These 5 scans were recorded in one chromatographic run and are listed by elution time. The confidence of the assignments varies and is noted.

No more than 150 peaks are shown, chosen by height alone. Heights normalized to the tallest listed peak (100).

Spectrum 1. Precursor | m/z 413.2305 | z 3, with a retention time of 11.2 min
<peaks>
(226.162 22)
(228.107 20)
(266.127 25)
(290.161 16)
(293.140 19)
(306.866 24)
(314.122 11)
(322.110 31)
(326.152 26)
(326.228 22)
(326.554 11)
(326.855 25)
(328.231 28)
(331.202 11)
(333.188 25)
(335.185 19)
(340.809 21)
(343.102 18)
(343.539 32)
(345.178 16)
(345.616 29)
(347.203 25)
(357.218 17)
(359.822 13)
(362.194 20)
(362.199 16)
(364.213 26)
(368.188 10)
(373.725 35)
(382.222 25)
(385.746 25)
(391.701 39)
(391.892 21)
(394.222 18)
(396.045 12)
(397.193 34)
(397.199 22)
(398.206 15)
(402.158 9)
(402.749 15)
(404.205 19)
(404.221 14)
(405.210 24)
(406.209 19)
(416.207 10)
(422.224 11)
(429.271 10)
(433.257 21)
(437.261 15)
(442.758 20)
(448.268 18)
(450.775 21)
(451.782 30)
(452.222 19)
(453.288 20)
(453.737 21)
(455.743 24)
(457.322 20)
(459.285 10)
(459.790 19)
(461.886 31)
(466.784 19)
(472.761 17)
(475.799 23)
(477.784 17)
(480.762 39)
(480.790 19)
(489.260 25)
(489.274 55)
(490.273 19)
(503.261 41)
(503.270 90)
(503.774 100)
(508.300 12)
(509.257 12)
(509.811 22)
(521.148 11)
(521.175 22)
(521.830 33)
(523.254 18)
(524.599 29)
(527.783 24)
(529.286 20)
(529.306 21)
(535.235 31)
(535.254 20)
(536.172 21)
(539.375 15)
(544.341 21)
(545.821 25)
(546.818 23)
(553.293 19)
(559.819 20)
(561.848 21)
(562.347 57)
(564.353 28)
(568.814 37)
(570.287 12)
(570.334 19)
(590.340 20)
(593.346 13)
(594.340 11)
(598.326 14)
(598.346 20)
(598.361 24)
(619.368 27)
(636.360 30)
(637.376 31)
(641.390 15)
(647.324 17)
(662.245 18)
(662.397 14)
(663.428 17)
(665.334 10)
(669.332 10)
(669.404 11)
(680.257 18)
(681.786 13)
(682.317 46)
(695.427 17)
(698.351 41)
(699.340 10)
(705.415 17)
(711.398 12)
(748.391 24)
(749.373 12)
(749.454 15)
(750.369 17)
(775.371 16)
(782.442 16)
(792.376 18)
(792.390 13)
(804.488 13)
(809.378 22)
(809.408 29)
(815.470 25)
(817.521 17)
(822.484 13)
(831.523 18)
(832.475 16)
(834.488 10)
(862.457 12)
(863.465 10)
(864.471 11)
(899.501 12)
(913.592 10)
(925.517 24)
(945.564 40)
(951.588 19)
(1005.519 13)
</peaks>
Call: [Acetyl]-MNKHQKPVLT, 80%
What each peak is: y7-H2O^2 402.749, b6^2 405.210, b3 416.207, y4 429.271, b7^2 453.737, y8-H2O^2 466.784, y8^2 475.799, b8^2 503.270, b8^2 iso1 503.774, b4-H2O 535.254, b9^2 559.819, b6-NH3 792.376, y7-H2O 804.488, b6 809.408, y7 822.484, b8 1005.519

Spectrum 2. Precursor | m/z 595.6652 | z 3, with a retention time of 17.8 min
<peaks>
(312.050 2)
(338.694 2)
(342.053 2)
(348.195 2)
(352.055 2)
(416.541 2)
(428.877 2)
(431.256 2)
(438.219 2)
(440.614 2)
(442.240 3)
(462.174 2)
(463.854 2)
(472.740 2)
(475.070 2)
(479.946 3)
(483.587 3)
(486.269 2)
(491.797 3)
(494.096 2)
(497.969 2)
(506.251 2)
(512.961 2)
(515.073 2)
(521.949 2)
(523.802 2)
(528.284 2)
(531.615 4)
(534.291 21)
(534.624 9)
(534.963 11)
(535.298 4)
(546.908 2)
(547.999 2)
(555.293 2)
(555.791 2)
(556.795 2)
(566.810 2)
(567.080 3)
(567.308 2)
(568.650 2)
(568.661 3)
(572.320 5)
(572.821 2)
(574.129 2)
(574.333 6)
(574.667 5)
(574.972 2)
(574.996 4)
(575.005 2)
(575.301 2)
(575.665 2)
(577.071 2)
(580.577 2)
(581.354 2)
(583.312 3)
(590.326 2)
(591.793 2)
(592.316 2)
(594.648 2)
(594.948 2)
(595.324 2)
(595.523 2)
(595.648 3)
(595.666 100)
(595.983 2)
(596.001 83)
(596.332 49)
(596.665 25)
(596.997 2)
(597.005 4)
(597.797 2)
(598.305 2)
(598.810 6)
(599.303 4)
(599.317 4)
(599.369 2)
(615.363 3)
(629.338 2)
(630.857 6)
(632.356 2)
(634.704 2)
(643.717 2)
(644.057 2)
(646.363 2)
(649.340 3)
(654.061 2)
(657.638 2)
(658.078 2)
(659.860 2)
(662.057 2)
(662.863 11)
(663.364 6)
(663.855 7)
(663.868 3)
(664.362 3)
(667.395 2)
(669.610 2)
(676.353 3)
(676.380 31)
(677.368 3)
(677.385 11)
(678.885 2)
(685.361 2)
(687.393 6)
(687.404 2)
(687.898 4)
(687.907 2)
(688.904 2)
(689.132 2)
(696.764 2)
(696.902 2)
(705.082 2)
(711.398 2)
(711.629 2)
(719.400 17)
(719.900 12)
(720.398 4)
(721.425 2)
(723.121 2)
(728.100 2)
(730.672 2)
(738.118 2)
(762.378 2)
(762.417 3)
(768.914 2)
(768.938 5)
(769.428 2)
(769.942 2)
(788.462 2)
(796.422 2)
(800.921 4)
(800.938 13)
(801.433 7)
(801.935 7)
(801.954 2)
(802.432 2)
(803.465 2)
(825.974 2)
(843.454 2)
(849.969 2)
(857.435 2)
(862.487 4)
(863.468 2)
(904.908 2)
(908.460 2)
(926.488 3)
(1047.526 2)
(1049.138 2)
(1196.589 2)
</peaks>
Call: ALYIKSTM[Oxidation]GKPQRLY, 90%
PTMs: oxidation on M8
What each peak is: y5^2 338.694, b3 348.195, y7^2 431.256, y13^3 534.291, y13^3 iso1 534.624, y13^3 iso2 534.963, y13^3 iso3 535.298, y9^2 555.293, y10-CH4SO^2 566.810, precursor-CH4SO^3 574.333, precursor-CH4SO^3 iso1 574.667, precursor-CH4SO^3 iso2 575.005, precursor^3 595.666, precursor^3 iso1 596.001, precursor^3 iso2 596.332, precursor^3 iso3 596.665, y10^2 598.810, y10^2 iso1 599.317, y11-CH4SO^2 630.857, y11^2 662.863, y11^2 iso1 663.364, y11^2 iso2 663.868, y5 676.380, y5 iso1 677.385, y12-CH4SO^2 687.404, y12-CH4SO^2 iso1 687.907, y12^2 719.400, y12^2 iso1 719.900, y12^2 iso2 720.398, y13-CH4SO^2 768.938, y13^2 800.938, y13^2 iso1 801.433, y13^2 iso2 801.935, y13^2 iso3 802.432

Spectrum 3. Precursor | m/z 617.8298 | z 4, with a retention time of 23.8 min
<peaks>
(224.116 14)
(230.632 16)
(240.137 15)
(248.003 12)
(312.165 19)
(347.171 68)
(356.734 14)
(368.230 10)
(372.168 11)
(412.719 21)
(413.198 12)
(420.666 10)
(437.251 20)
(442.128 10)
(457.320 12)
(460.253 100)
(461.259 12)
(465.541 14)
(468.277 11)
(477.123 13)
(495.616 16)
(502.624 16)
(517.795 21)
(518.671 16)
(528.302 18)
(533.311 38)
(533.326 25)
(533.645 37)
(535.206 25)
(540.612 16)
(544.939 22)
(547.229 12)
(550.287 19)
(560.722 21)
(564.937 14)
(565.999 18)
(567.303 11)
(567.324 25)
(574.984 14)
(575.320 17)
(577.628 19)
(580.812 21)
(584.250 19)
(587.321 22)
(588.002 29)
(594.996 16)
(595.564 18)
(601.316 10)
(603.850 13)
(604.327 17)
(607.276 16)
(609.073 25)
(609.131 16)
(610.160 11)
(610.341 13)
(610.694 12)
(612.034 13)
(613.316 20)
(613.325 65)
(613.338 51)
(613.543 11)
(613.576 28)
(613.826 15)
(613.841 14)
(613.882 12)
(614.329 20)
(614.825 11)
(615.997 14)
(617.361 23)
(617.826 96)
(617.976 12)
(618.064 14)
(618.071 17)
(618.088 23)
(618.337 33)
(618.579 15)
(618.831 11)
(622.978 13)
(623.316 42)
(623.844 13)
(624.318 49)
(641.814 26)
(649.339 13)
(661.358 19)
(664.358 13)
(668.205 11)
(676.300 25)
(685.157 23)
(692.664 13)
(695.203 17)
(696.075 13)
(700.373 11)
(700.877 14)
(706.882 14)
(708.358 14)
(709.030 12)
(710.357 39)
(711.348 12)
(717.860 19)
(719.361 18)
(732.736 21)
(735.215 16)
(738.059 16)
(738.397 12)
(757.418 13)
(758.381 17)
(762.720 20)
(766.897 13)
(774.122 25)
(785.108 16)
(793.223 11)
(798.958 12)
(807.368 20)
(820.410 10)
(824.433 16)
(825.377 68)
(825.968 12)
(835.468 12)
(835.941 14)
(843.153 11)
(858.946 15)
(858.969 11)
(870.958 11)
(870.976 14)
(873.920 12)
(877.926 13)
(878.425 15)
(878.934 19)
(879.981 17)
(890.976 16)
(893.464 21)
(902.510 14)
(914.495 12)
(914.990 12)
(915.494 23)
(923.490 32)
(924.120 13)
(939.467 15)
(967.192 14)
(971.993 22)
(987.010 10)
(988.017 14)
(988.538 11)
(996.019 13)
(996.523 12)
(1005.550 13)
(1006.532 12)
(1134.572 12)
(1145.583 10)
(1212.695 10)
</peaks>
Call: EKKSLKDTTEKELLDSYIDGR, 90%
PTMs: none
What each peak is: y4^2 230.632, b2-H2O 240.137, y5^2 312.165, y3 347.171, b3-H2O 368.230, y7^2 413.198, y4 460.253, y4 iso1 461.259, b10^2 580.812, precursor-H2O^4 613.325, precursor-NH3^4 613.576, precursor-NH3^4 iso1 613.826, b16^3 615.997, precursor^4 617.826, y5 623.316, b12-H2O^2 700.373, b12-NH3^2 700.877, y6 710.357, y12^2 719.361, b13-NH3^2 757.418, y7-H2O 807.368, y14^2 820.410, y7 825.377, b15-H2O^2 870.976, y15^2 877.926, y15^2 iso1 878.425, y15^2 iso2 878.934, b15^2 879.981, b16-H2O^2 914.495, b16-H2O^2 iso1 914.990, b16-H2O^2 iso2 915.494, b16^2 923.490, b17-H2O^2 996.019, b17-H2O^2 iso1 996.523

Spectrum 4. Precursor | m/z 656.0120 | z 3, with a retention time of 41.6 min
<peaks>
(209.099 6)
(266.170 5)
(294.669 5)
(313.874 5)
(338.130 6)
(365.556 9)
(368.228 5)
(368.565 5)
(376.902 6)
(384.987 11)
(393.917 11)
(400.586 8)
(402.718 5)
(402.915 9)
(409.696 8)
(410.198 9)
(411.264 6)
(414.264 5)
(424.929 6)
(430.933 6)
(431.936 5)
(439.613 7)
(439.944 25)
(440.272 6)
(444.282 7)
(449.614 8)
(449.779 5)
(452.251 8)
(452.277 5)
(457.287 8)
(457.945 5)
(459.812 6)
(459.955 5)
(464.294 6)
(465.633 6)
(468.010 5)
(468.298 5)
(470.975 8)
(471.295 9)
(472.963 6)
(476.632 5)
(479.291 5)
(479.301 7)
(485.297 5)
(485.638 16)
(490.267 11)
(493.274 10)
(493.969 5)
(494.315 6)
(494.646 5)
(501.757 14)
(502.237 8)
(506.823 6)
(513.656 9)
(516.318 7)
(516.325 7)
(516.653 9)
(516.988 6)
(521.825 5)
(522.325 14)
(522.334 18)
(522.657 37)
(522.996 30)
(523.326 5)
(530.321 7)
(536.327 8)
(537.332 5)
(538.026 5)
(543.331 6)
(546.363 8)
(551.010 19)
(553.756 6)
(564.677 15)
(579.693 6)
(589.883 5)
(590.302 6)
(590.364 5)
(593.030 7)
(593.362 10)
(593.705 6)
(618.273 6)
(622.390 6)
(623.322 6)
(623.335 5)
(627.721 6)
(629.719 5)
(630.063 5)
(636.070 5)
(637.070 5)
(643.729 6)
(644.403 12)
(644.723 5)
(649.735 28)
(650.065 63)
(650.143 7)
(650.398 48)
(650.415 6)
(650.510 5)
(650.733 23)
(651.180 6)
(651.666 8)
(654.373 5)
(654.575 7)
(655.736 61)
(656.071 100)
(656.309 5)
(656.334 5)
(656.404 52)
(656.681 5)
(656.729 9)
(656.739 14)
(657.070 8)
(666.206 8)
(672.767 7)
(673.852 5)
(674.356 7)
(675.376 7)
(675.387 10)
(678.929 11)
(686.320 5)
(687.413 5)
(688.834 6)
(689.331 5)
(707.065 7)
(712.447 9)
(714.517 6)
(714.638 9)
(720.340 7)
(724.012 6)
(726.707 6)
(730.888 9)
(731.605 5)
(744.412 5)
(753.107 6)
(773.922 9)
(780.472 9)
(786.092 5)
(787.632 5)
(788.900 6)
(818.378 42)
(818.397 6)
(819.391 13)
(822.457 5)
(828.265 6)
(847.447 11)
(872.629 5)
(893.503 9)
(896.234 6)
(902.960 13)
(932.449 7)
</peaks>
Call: EAFREANLAAAFGKPINF, 90%
PTMs: none
What each peak is: b7^2 409.696, b7^2 iso1 410.198, y4 490.267, b9^2 501.757, y12-NH3^2 623.335, y6 675.387, b6-H2O 686.320, b7 818.378, y7 822.457, y8 893.503

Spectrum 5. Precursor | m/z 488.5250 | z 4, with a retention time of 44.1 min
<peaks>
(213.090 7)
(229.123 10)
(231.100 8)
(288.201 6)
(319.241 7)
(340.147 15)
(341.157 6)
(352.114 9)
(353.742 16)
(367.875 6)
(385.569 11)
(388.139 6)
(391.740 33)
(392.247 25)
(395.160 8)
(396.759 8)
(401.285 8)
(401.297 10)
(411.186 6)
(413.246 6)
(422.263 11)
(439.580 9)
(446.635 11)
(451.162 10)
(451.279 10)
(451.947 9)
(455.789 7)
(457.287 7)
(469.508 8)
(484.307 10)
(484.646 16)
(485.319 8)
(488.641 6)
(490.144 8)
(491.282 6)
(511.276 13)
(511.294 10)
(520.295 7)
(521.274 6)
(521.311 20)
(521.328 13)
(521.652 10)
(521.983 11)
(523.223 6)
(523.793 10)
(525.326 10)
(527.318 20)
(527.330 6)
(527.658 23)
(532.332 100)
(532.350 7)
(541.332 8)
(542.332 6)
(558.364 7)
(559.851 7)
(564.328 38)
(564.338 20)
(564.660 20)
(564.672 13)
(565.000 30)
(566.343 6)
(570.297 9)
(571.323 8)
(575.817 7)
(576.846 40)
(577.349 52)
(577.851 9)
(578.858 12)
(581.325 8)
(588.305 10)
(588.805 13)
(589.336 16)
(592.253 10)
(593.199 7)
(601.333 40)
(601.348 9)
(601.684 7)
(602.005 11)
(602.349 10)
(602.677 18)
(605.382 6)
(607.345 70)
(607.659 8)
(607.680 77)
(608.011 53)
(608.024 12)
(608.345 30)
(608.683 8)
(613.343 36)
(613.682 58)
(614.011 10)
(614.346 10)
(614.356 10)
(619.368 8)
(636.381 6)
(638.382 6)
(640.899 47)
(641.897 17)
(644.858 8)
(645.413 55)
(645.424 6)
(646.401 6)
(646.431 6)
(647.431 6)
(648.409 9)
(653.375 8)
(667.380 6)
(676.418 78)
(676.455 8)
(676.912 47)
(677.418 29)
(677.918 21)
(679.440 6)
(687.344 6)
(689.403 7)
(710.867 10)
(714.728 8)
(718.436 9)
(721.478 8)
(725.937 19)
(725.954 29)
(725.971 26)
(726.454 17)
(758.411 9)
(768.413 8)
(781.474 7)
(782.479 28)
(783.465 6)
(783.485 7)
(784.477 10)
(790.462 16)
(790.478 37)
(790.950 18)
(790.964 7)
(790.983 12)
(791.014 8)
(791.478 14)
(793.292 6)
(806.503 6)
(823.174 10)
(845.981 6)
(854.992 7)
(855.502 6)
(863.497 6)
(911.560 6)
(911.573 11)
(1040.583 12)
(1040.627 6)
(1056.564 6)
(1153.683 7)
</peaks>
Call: [Acetyl]-AEEEVAKLEKHLMLLR, 99%
PTMs: acetylation on the N-terminus
What each peak is: y2 288.201, int(EEE) 388.139, y6^2 391.740, y3 401.285, y11^3 451.279, y7^2 455.789, y12^3 484.307, y12^3 iso1 484.646, y8-H2O^2 511.294, y13^3 527.318, y4 532.332, y9^2 576.846, y9^2 iso1 577.349, y9^2 iso2 577.851, y15^3 613.343, y15^3 iso1 613.682, y15^3 iso2 614.011, y15^3 iso3 614.346, y10^2 640.899, y5 645.413, y11^2 676.418, y12^2 725.954, y12^2 iso1 726.454, y13-H2O^2 781.474, y6 782.479, y6 iso1 783.485, y13^2 790.478, y13^2 iso1 790.983, y13^2 iso2 791.478, y14-H2O^2 845.981, y14^2 854.992

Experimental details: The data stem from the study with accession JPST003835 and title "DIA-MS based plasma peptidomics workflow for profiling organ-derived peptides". Origin (species): Mus musculus. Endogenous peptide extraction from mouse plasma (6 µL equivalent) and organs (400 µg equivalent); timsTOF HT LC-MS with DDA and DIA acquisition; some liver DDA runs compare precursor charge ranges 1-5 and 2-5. Protease digestion: not performed. Acquired on timsTOF HT.